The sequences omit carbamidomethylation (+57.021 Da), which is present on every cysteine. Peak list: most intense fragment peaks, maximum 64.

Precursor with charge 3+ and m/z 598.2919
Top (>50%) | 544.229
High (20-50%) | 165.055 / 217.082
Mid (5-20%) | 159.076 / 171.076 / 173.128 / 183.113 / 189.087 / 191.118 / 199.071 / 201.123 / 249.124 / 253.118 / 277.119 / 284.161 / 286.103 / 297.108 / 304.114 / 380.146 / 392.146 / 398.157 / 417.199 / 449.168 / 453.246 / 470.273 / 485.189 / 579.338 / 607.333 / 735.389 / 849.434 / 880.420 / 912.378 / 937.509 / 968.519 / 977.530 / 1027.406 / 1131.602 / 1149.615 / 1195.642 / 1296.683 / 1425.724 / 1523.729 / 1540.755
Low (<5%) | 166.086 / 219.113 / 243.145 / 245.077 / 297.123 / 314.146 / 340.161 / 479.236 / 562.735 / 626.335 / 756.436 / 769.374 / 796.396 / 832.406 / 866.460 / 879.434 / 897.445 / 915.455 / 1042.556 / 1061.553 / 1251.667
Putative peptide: KNNLHQNKTAFEDAY
Match confidence: high, 99%
Error: -0.1 ppm
Intensity explained: 25%
Bonds covered: 10 of 14
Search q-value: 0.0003
Source protein: Lamin-1 (lmn-1, Q21443)
Residues: 267-281
Protein's organism: Caenorhabditis elegans
Precursor neutral mass: 1791.854 Da
Order taken from the database: K1-N2, N3-L4, T9-A10, A14-Y15
Labelled peaks: b5 at 607.333, y2 at 253.118, b13 at 1540.755, b7 at 849.434, b10 at 1149.615, b12 at 1425.724, b4-NH3 at 453.246, b8 at 977.530, b6 at 735.389, a5 at 579.338, internal FED at 392.146, b10-H2O at 1131.602, b4 at 470.273, b13-NH3 at 1523.729, b11 at 1296.683, internal NNLH at 479.236, b9-NH3 at 1061.553, b2 at 243.145, b7-NH3 at 832.406, b3-NH3 at 340.161

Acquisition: The analysed material came from Caenorhabditis elegans. The sample: strain: syp-4::ha(ie29); gfp::cosa-1(meIs8); genotype: HA-tagged SYP-4, GFP-tagged COSA-1; material: meiotic nuclei from germline; time: young adult (48 hours after L1); medium: peptone-enriched nematode growth medium with E. coli OP50; treatment: bait: anti-HA antibody (SYP-4::HA); extract: anti-HA immunoprecipitation, in-gel digestion. Cleaved with chymotrypsin.